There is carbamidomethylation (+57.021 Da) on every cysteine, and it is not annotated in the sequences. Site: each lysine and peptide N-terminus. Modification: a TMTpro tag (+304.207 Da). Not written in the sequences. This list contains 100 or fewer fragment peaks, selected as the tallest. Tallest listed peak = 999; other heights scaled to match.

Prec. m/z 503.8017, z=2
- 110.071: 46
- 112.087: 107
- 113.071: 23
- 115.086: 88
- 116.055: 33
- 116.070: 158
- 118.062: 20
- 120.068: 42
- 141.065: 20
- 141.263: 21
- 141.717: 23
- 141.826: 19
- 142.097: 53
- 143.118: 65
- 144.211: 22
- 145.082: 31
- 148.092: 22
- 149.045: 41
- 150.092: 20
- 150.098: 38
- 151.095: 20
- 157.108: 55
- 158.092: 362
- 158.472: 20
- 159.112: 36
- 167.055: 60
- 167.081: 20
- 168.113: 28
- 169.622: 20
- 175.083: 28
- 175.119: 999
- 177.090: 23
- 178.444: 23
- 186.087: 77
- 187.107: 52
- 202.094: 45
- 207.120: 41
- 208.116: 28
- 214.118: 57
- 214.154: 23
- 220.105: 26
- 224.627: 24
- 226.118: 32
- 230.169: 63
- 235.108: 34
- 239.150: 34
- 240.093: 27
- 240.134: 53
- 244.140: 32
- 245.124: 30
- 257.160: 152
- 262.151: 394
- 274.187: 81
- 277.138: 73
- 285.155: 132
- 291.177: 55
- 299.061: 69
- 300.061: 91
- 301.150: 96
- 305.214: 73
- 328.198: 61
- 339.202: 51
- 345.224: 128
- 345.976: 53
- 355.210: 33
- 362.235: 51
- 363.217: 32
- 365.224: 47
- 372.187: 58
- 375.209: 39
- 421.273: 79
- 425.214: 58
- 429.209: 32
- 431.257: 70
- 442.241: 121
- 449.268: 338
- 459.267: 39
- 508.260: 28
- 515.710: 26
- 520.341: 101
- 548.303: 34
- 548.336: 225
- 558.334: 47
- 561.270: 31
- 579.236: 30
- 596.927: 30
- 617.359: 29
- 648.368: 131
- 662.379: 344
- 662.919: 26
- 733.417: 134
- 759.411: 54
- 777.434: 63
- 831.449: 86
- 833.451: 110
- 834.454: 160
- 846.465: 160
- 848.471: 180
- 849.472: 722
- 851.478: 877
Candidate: GSVNAVR (very strong, 99%)
PTMs: only the fixed ones | Calculated mass: 1005.5892 Da | Precursor error: -0.3 ppm | Bonds covered: 6 of 6 | Protein: Mitochondrial import inner membrane translocase subunit Tim17-B (Timm17b, Q9Z0V7) | Taxon: Mus musculus | Observed mass: 1005.589 Da | Stretches of unproven order: none
Peaks accounted for: 112.09 -> immonium R-NH3, 157.11 -> y1-H2O, 158.09 -> y1-NH3, 175.12 -> y1, 257.16 -> y2-NH3, 274.19 -> y2, 285.16 -> internal VNA, 301.15 -> internal SVN, 305.21 -> whole tag, 328.20 -> y3-NH3, 345.22 -> y3, 362.24 -> b1, 372.19 -> internal SVNA, 421.27 -> a2, 431.26 -> b2-H2O, 442.24 -> y4-NH3, 449.27 -> b2, 459.27 -> y4, 520.34 -> a3, 548.34 -> b3, 558.33 -> y5, 662.38 -> b4, 733.42 -> b5

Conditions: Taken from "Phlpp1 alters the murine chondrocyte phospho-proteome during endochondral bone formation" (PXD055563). The sample was prepared from Mus musculus. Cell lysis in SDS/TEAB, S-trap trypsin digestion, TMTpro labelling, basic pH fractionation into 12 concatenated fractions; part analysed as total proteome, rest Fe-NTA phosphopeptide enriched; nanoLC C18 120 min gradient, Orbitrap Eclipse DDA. Recorded for this sample: material: chondrocytes; extract: total protein (unenriched); fraction: 10. Digestion: trypsin.